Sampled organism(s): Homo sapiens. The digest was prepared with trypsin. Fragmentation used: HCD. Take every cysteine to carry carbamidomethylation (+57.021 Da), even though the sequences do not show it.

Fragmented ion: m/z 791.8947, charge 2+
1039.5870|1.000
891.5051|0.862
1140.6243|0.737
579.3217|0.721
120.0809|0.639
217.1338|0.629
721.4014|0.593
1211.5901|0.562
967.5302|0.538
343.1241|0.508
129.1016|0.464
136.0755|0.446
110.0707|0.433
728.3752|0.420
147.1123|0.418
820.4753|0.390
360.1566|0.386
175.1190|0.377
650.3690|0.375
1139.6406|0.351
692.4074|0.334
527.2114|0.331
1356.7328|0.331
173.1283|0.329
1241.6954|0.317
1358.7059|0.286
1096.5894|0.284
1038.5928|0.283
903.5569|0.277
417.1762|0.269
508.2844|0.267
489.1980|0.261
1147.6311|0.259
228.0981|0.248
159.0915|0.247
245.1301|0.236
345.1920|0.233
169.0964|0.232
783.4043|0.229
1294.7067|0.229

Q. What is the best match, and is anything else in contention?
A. [Acetyl]-ANDTTFGLAAGVFTR - 99%

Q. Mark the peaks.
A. 120.0809 = imm. F, 175.1190 = y1, 228.0981 = b2, 343.1241 = b3, 527.2114 = b5-H2O, 579.3217 = y5, 650.3690 = y6, 721.4014 = y7, 891.5051 = y9, 1038.5928 = y10, 1139.6406 = y11

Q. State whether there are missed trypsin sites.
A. Missed sites: 0.

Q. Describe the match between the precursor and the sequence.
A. Using the theoretical m/z of 791.8966, one obtains an error of -2.4 ppm.